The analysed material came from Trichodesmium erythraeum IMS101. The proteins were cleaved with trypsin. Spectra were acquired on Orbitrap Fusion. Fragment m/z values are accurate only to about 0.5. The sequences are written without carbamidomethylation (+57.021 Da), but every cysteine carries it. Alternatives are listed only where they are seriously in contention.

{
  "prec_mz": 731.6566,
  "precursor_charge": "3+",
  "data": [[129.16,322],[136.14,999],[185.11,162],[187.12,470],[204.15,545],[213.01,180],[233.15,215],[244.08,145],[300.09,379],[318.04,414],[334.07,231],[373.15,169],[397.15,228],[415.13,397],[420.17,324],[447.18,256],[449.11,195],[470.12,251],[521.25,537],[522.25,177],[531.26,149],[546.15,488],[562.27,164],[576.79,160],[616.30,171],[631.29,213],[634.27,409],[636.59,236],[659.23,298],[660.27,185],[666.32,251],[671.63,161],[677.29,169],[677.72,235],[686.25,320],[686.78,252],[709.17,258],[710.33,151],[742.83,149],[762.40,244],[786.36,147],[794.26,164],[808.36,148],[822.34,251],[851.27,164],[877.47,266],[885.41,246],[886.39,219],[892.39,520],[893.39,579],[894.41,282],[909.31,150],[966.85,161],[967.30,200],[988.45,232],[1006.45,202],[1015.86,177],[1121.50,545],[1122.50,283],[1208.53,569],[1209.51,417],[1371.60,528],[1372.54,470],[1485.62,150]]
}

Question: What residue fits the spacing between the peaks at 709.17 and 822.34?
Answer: The step is 113.17; leucine or isoleucine (L/I) has residue mass 113.08 and matches it.

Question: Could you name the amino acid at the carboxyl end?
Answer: Lysine, K.

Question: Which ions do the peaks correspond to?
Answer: 204.15 = y2 +GK, 420.17 = y4 +SE, 521.25 = y5 +T, 634.27 = y6 +L, 762.40 = y7 +K, 877.47 = y8 +D, 1006.45 = y9 +E, 1121.50 = y10 +D, 1208.53 = y11 +S, 1371.60 = y12 +Y, 686.25 = y12²⁺, 742.83 = y13²⁺ +I, 808.36 = y14²⁺ +M, 909.31 = y16²⁺ +SD, 966.85 = y17²⁺ +D, 709.17 = b6, 822.34 = b7 +I, 659.23 = b11²⁺, 129.16 = y1-H2O, 187.12 = y2-NH3, 616.30 = y6-H2O, 988.45 = y9-H2O, 233.15 = a2, 794.26 = a7, 677.29 = y12-H2O²⁺ or y18³⁺, 1015.86 = y18²⁺ or b18-NH3²⁺, 136.14 = immonium Y, 522.25 = y5 M+1, 710.33 = b6 M+1, 1122.50 = y10 M+1, 1209.51 = y11 M+1, 1372.54 = y12 M+1

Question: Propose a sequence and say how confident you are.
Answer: YPDSDMIYSDEDKLTSEGK
Certainty: secure